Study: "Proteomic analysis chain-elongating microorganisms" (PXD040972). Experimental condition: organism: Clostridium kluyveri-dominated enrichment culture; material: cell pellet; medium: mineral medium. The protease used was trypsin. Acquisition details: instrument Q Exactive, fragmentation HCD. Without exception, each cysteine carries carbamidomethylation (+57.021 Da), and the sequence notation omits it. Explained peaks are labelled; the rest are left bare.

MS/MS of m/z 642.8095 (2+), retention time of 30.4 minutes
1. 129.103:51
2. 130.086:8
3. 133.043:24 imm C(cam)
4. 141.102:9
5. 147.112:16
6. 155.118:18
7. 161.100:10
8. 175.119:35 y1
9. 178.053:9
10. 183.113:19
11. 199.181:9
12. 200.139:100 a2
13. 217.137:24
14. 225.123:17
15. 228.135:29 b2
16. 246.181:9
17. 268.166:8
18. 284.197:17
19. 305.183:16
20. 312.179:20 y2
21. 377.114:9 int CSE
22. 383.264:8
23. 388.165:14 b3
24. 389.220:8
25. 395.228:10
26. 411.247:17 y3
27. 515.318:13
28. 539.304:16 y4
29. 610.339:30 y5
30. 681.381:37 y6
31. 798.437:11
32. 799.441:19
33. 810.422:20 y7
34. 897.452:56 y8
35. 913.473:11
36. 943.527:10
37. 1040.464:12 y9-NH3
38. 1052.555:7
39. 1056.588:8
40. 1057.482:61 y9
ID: NLCSEAAQVHR
Chance of being right: 99%
Mods: only the fixed ones | Monoisotopic mass: 1283.6041 Da | Share of listed intensity explained: 58% | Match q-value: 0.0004